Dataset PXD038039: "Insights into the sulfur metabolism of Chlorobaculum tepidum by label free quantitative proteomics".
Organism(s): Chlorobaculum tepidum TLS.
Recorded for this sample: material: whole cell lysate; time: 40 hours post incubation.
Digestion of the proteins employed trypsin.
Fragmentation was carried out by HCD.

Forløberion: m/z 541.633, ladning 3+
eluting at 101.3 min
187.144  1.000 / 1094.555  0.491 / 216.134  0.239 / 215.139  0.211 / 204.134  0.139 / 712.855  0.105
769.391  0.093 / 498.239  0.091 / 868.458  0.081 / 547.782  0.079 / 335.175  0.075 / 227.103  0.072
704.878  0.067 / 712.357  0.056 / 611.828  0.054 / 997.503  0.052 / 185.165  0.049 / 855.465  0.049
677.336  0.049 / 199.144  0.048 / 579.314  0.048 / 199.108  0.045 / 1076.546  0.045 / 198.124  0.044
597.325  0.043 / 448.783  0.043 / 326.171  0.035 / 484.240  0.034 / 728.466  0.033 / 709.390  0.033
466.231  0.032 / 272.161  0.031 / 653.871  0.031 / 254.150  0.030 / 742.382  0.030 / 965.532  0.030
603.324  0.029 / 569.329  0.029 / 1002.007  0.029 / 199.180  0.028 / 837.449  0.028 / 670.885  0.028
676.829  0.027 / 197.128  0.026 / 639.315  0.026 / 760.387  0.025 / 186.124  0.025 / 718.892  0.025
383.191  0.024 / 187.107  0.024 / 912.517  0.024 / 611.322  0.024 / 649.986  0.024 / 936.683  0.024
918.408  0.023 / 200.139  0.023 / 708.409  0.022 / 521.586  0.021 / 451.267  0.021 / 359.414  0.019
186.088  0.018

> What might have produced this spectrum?
1) TLVSKPEVGTIYMGK, probability 99%

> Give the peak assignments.
186.124: y2-H2O; 187.107: y2-NH3; 187.144: a2; 197.128: b2-H2O; 198.124: internal-SK-H2O; 199.108: internal-PE-CO; 204.134: y2; 215.139: b2; 216.134: internal-SK; 227.103: internal-PE; 254.150: internal-GTI-H2O; 272.161: internal-GTI; 326.171: internal-PEV; 335.175: y3; 383.191: internal-PEVG; 484.240: internal-PEVGT; 498.239: y4; 547.782: y10 2+; 597.325: internal-PEVGTI; 611.322: y5; 611.828: y11 2+; 704.878: y13 2+; 769.391: y7; 868.458: y8; 997.503: y9; 1076.546: y10-H2O; 1094.555: y10

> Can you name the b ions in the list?
b2.

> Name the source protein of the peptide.
Polyribonucleotide nucleotidyltransferase (pnp, Q8KBY3), residues 631 to 645.

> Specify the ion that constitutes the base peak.
That peak, m/z 187.144, is a2: the first 2 residues (TL), charge 1+, minus CO.